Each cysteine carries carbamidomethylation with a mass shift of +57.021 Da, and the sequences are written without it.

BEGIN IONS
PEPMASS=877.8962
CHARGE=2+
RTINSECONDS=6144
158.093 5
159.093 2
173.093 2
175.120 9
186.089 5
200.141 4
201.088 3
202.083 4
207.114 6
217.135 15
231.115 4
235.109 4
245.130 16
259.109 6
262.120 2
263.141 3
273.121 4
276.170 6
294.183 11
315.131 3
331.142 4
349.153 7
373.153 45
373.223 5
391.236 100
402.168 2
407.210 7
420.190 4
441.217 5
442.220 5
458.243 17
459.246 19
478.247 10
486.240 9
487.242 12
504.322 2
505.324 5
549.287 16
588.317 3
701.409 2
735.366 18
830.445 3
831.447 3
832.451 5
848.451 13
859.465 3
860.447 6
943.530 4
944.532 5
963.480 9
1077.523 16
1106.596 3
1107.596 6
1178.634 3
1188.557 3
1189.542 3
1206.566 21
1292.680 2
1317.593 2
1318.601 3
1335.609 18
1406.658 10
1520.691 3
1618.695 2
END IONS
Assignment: FSNAEENDLWAAMTR
Reliability: confident
Theoretical neutral mass: 1753.7730 Da
Precursor error: +2.8 ppm
Explained intensity: 40%
Bonds covered: 13 of 14
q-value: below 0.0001
Precursor neutral mass: 1753.778 Da
Stretches of unproven order: F1-S2
Assigned peaks:
175.120,y1
276.170,y2
407.210,y3
478.247,y4
549.287,y5
735.366,y6
848.451,y7
963.480,y8
1077.523,y9
1206.566,y10
1335.609,y11
1406.658,y12
1520.691,y13
235.109,b2
349.153,b3
420.190,b4
158.093,y1-NH3
830.445,y7-H2O
1188.557,y10-H2O
1189.542,y10-NH3
1317.593,y11-H2O
331.142,b3-H2O
207.114,a2
273.121,int. SNA
315.131,int. NAE
402.168,int. SNAE
486.240,int. DLWA
159.093,immonium W
1318.601,y11-H2O iso1

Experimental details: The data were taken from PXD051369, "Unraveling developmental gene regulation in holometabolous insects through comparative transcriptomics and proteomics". Source organism: Bombyx mori. Enzymatic digestion was performed using trypsin. Setup: Orbitrap Exploris 480, HCD.